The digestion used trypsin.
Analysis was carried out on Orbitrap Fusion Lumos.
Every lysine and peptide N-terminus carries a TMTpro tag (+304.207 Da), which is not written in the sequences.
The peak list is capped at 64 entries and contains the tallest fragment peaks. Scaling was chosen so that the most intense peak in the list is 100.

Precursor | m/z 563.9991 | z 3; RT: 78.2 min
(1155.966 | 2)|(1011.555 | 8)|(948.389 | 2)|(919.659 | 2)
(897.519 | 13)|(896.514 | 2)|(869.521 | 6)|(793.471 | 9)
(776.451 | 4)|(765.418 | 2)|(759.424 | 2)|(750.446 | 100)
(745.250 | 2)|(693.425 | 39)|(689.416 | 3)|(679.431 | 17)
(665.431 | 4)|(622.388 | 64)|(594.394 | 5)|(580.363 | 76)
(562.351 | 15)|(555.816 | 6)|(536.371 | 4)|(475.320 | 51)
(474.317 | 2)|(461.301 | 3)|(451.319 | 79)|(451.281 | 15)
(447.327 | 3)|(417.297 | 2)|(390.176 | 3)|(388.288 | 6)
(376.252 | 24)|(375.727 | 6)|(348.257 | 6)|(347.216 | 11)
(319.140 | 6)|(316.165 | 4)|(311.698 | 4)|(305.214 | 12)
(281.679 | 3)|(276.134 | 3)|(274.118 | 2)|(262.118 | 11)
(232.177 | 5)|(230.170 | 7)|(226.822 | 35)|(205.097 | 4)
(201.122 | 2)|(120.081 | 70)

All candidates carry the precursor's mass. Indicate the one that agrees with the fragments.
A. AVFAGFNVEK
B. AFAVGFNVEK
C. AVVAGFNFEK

The answer is A. Matched b and y ions per candidate: 11 for A, 9 for B and 4 for C.

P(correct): 0.99
Explained peaks: 120.081 is immonium F, 205.097 is internal-GF, 262.118 is internal-FN, 276.134 is internal-FAG, 281.679 is y2-H2O++, 305.214 is tag ion, 319.140 is internal-GFN, 348.257 is a1, 376.252 is b1, 390.176 is internal-AGFN, 447.327 is a2, 451.319 is y1, 475.320 is b2, 562.351 is y2-H2O, 580.363 is y2, 594.394 is a3, 622.388 is b3, 665.431 is a4, 679.431 is y3, 693.425 is b4, 750.446 is b5, 776.451 is y4-NH3, 793.471 is y4, 869.521 is a6, 897.519 is b6, 1011.555 is b7